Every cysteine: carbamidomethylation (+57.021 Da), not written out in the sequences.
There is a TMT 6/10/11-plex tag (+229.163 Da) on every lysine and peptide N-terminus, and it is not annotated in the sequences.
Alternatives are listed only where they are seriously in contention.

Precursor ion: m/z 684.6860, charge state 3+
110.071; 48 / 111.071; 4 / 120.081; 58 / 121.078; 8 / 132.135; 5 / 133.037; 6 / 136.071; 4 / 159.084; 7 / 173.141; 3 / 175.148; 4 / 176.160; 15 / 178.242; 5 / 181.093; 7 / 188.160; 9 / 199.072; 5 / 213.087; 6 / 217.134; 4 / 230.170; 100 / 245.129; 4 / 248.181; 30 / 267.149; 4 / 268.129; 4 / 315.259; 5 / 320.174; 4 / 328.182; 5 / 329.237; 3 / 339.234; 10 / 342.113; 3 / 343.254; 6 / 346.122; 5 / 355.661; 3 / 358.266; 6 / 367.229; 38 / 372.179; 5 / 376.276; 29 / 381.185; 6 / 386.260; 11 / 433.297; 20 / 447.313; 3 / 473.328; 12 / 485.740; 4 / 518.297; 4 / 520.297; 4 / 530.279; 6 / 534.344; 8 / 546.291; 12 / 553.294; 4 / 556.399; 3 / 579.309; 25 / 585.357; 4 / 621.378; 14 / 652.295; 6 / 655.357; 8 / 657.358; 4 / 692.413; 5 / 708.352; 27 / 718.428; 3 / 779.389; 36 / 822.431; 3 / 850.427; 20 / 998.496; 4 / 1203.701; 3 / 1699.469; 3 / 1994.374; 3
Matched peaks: 376.276 [y1+ +K], 433.297 [y2+ +G], 534.344 [y3+ +T], 621.378 [y4+ +S], 692.413 [y5+ +A], 367.229 [b1+ +H], 579.309 [b3+ +PD], 708.352 [b4+ +E], 779.389 [b5+ +A], 850.427 [b6+ +A], 358.266 [y1-H2O+], 339.234 [a1+], 822.431 [a6+], 213.087 [internal PD], 110.071 [imm(H)], 120.081 [imm(F)], 230.170 [intact tag]
Putative peptide: HPDEAAFFDTASTGK [0.99]
Mass error: -0.2 ppm
Matched intensity: 62%
Backbone bonds with an ion: 10 of 14
Taxon: Homo sapiens
Neutral mass: 2051.036 Da

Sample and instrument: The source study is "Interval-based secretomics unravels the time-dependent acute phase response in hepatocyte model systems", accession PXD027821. The sample originates from Homo sapiens. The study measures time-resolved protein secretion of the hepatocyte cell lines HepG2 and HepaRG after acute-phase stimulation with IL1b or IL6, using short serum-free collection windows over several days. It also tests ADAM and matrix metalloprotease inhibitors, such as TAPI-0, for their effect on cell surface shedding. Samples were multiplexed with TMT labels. Conditions of this sample: material: secretome (cell culture supernatant). The proteins had been digested by trypsin. Data acquired on Q Exactive.